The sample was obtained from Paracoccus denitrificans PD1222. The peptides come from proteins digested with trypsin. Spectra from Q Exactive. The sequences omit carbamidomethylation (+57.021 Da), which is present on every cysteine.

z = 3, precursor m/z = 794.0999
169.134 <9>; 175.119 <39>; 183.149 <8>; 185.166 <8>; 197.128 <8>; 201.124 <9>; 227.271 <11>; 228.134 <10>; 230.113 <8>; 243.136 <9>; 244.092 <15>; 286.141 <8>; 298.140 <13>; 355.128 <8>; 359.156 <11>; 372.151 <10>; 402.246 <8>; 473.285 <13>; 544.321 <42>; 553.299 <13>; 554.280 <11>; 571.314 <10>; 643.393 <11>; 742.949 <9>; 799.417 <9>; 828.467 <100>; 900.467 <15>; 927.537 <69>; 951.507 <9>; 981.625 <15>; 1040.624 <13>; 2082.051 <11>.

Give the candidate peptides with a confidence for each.
QTEIVVEGIDQQLVGQVAANIR
Confidence in the match: 99%

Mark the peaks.
175.119 y1, 228.134 internal-QV, 230.113 b2, 243.136 internal-EI, 244.092 internal-DQ, 286.141 internal-VEG, 359.156 b3, 372.151 internal-DQQ, 402.246 y3, 473.285 y4, 544.321 y5, 553.299 b5-18, 554.280 b5-17, 571.314 b5, 643.393 y6, 799.417 b7, 828.467 y8, 927.537 y9, 951.507 b9-18, 1040.624 y10

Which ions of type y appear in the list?
y1, y3, y4, y5, y6, y8, y9 and y10.

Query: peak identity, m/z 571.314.
The ion b5 gives the peak at m/z 571.314; it corresponds to the first 5 residues (QTEIV), charge 1+.

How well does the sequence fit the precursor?
Compared with the calculated m/z (794.0992), the error amounts to +0.9 ppm.

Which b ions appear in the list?
b2, b3, b5 and b7.